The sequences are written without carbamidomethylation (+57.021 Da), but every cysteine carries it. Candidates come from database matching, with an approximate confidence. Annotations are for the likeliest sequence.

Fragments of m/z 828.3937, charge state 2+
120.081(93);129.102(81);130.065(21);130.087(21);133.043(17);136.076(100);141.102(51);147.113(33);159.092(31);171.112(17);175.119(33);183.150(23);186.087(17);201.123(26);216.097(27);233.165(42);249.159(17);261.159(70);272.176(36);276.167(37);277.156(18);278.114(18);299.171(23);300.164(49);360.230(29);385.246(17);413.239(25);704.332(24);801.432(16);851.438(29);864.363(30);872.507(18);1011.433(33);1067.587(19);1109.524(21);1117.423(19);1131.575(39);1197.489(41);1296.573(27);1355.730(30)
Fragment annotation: 120.08 [imm(F)]; 133.04 [imm(C(cam))]; 175.12 [y1]; 233.17 [a2]; 261.16 [b2]; 276.17 [y2]; 360.23 [b3]; 704.33 [y7]; 864.36 [y8]; 1011.43 [y9]; 1197.49 [y11]; 1296.57 [y12]
Rank 1: LFVVDAFCGANADTR
Confidence: almost certain
Other contenders: nothing close
Modifications: only the fixed ones
Chemical formula: C72H110N20O23S
Calculated mass: 1654.7773 Da
Bond coverage: 8 of 14
Precursor neutral mass: 1654.773 Da

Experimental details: The digestion used trypsin.